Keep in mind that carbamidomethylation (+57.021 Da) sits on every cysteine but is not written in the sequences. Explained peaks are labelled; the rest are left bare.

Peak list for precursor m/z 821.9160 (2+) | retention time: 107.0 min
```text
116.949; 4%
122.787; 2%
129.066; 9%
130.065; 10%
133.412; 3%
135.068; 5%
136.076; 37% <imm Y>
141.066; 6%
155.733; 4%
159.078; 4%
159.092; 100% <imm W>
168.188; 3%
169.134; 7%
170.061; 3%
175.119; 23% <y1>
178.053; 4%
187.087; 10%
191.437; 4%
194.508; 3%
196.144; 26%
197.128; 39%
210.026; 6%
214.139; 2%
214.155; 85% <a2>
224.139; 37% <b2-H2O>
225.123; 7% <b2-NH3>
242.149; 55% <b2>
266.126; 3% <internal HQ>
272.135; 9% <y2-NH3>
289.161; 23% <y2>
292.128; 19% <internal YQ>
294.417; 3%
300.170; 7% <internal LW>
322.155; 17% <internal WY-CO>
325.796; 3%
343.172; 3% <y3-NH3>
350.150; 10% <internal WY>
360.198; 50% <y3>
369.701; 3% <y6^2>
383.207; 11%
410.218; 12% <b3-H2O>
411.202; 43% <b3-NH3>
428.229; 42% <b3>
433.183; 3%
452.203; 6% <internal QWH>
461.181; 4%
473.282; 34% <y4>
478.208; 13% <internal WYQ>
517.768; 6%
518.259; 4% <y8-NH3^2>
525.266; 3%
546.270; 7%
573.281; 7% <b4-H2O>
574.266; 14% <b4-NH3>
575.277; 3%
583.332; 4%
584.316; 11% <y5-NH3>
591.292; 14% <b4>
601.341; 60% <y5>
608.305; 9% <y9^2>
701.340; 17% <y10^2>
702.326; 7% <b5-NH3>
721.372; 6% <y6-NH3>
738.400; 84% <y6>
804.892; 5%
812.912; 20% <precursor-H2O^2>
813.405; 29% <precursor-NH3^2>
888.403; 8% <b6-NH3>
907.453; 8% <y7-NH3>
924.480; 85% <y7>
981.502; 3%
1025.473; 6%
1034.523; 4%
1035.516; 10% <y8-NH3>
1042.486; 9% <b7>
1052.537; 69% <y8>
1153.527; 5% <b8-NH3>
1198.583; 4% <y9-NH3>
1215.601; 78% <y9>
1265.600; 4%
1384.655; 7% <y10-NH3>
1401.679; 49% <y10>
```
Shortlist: {"QLWYQWHQIANR": 0.99}
Chemical formula: C77H107N23O18; Precursor mass error: +0.6 ppm; Matched intensity: 85%; Cleavages seen: 10 of 11; Protein: Uncharacterized protein (LtaPh_3313100, A0A640KRX4); Organism: Leishmania tarentolae; Stretches of unproven order: Q1-L2

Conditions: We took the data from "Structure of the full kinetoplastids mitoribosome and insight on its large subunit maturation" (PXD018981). Species in the dataset: Leishmania tarentolae and Trypanosoma cruzi cruzi. Proteins were cut into peptides with trypsin. Mass spectrometer Q Exactive, fragmentation HCD.